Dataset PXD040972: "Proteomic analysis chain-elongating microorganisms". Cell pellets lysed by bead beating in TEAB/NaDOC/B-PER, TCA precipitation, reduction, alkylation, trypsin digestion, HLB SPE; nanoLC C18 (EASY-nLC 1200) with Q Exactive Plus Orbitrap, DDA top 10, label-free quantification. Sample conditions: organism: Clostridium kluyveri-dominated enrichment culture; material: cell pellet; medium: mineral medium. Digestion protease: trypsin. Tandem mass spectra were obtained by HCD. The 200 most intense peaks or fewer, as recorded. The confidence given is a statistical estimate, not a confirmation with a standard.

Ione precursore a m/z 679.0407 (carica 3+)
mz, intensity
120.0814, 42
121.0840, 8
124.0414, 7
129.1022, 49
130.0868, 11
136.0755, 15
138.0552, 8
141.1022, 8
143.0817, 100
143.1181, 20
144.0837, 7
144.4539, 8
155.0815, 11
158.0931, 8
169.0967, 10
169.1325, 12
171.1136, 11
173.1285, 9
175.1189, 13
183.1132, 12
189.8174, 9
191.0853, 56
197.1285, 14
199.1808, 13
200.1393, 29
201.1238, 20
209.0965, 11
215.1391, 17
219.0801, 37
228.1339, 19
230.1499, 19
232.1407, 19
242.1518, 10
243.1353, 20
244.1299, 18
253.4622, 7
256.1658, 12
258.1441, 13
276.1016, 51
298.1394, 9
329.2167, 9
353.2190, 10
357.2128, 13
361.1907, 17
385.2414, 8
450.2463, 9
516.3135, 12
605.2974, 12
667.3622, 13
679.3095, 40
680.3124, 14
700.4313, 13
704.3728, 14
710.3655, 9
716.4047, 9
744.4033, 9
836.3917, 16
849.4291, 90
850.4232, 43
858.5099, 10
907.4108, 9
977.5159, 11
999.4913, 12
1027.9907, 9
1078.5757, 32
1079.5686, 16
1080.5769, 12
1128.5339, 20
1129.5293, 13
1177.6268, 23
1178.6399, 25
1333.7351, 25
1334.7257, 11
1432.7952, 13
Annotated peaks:
| m/z | ion |
|---|---|
| 175.1189 | y1 |
| 232.1407 | y2 |
| 605.2974 | y5 |
| 849.4291 | y7 |
| 977.5159 | y8 |
| 1078.5757 | y9 |
| 1177.6268 | y10 |
| 1333.7351 | y12 |
| 667.3622 | y12 2+ |
| 1432.7952 | y13 |
| 219.0801 | b2 |
| 276.1016 | b3 |
| 158.0931 | y1-NH3 |
| 191.0853 | a2 |
| 256.1658 | internal-VGV |
| 258.1441 | internal-TVG |
| 329.2167 | internal-VTK |
| 357.2128 | internal-TVGV |
| 120.0814 | immonium F |
| 121.0840 | immonium F iso1 |
| 1178.6399 | y10 iso1 |
Likeliest peptide: SMGILTVGVVTKPFPFEGR
Confidence: 99%
Close rivals: none found
Modified residues: none; Error: +1.5 ppm; Matched intensity: 38%; Backbone bonds with an ion: 11 of 18; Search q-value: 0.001; Order not shown by the fragments: S1-M2, I4-T6, G8-V9, P13-F14, P15-E17